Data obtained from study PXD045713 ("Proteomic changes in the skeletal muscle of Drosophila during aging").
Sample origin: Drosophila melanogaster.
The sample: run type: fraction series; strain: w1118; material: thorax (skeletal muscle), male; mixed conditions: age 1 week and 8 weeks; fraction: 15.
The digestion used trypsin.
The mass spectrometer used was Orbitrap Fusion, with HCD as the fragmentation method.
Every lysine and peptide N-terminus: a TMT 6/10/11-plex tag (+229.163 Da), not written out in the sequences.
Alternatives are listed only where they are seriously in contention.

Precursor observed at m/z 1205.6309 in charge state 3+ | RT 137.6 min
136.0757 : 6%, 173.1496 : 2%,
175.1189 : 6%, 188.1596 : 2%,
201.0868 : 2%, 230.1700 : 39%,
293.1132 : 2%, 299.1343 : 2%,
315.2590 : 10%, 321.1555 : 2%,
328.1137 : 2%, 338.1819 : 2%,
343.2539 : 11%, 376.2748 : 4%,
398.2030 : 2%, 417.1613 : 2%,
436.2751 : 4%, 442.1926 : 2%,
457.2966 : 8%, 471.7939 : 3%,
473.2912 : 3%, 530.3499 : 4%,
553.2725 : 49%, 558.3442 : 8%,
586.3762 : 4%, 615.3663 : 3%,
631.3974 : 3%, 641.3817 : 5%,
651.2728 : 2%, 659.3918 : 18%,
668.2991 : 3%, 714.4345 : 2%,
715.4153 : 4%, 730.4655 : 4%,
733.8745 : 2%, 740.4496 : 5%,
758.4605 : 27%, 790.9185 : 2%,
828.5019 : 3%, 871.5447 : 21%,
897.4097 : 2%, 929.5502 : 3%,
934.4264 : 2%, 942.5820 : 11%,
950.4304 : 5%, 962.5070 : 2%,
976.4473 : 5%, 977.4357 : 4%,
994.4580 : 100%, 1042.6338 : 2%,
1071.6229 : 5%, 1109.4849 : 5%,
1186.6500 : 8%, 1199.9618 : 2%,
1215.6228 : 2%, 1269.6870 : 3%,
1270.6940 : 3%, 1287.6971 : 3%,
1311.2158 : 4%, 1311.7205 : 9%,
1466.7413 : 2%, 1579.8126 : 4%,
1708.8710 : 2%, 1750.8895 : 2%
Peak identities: 175.1189 = y1+ +R, 338.1819 = y2+ +Y, 553.2725 = y5+ +GGT, 668.2991 = y6+ +D, 897.4097 = y9+ +GAT, 994.4580 = y10+ +P, 1109.4849 = y11+ +D, 1466.7413 = y12+ +K, 733.8745 = y12++, 1708.8710 = y14+ +EI, 343.2539 = b1+ +I, 457.2966 = b2+ +N, 558.3442 = b3+ +T, 659.3918 = b4+ +T, 758.4605 = b5+ +V, 871.5447 = b6+ +I, 942.5820 = b7+ +A, 1071.6229 = b8+ +E, 1186.6500 = b9+ +D, 1287.6971 = b10+ +T, 1579.8126 = b12+ +YE, 1311.2158 = b19++, 321.1555 = y2-NH3+, 651.2728 = y6-NH3+, 976.4473 = y10-H2O+, 977.4357 = y10-NH3+, 641.3817 = b4-H2O+, 740.4496 = b5-H2O+, 1269.6870 = b10-H2O+, 315.2590 = a1+, 530.3499 = a3+, 631.3974 = a4+, 730.4655 = a5+, 1199.9618 = parent-NH3+++, 201.0868 = int. AE, 293.1132 = int. YE, 417.1613 = int. AEDT, 442.1926 = int. PGATD, 473.2912 = int. KD, 586.3762 = int. IKD, 715.4153 = int. EIKD, 136.0757 = imm. Y, 230.1700 = whole tag, 1270.6940 = b10-H2O+ iso1, 1311.7205 = b19++ iso1
Likeliest peptide: INTTVIAEDTYELTLEIKDPGATDGGTYR
Posterior probability: 99%
Lower-ranked matches: none
Monoisotopic mass: 3613.8769 Da
Explained intensity: 90%
Cleavages seen: 20 of 28
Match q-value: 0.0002
Stretches of unproven order: Y11-E12, L13-L15, E16-I17, G21-T23, G25-T27